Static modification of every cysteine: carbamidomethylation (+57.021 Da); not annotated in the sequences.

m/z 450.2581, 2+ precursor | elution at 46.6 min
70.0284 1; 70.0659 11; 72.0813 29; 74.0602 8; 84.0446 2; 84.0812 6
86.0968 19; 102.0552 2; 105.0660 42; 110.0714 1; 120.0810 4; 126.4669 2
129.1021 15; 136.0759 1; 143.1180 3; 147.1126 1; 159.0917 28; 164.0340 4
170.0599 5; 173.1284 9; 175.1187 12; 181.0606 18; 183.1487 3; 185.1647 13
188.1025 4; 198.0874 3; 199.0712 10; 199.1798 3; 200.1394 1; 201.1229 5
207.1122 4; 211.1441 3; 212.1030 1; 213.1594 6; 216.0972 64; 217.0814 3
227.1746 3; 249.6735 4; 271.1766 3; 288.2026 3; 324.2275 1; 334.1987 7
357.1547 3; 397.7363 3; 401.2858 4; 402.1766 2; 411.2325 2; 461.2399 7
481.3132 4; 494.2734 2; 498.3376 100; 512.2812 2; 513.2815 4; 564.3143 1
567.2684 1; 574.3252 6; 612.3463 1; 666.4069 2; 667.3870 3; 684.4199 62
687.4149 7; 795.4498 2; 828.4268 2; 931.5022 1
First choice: SQWPILR
Posterior probability: 99%
Alternatives: none close
Formula: C42H66N12O10
Calculated monoisotopic mass: 898.5025 Da
Mass error: -0.9 ppm
Explained intensity: 61%
Cleavages seen: 5 of 6
Protein: Uncharacterized protein (SMACR_12071, A0A8S8ZY69)
Residues: 945-951
Organism: Sordaria macrospora
Fragment ions: {"immonium P": 70.0659, "immonium Q-NH3": 84.0446, "immonium L/I": 86.0968, "immonium W": 159.0917, "y1": 175.1187, "int. PI-CO": 183.1487, "a2": 188.1025, "b2-H2O": 198.0874, "b2-NH3": 199.0712, "int. IL-CO": 199.1798, "int. PI": 211.1441, "b2": 216.0972, "int. IL": 227.1746, "y4 2+": 249.6735, "y2-NH3": 271.1766, "y2": 288.2026, "int. PIL": 324.2275, "y5-NH3 2+": 334.1987, "y3": 401.2858, "b3": 402.1766, "y4-NH3": 481.3132, "y4": 498.3376, "y5-NH3": 667.3870, "y5": 684.4199, "y6-NH3": 795.4498}

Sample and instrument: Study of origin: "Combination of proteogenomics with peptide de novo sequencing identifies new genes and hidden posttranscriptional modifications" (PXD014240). Sample organism: Sordaria macrospora. Recorded for this sample: strain: R19027 (wild type); genotype: wild type; genome: PRJNA391581; material: mycelium; time: 7 days; medium: BMM liquid medium; method: trypsin digestion, pH 8. Proteins were subjected to digestion with trypsin.